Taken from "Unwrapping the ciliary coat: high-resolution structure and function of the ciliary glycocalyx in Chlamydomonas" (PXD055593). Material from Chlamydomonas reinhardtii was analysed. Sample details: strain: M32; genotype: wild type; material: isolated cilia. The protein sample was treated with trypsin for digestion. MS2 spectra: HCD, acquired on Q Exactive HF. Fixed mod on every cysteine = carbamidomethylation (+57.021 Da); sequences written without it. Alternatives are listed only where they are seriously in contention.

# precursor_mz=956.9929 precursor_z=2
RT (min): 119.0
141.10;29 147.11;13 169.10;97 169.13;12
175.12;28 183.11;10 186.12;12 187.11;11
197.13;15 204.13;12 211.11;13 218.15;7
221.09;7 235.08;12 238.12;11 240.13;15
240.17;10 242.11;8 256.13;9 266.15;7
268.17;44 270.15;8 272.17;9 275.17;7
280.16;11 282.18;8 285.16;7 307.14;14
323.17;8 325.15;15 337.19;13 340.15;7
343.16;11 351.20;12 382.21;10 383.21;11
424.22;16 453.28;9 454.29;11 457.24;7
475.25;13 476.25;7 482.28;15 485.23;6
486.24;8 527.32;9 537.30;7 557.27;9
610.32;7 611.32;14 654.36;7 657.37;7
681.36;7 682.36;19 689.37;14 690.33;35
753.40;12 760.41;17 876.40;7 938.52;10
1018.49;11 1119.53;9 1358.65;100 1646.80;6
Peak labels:
  1358.65 y14+
  169.10 b2+
  268.17 b3+
  690.33 y6+
  141.10 a2+
  175.12 y1+
  424.22 b5-H2O+
  240.13 int. PAA
  337.19 b4-H2O+
  187.11 int. VS
  240.17 a3+
  1119.53 y11+
  282.18 int. LPA
  537.30 b6-H2O+
  876.40 y8+
Peptide: PAVSSLPAATAAADCNAAVR (confidence 0.90)
Modified residues: only the fixed ones | Chemical formula: C79H133N25O28S | Precursor error: +12.5 ppm | Backbone bonds with an ion: 7 of 19 | Measured neutral mass: 1911.971 Da | Termini: one end was not made by the enzyme | Order not shown by the fragments: P1-A2, S4-L6, P7-A9, T10-A12, A13-D14, C15-V19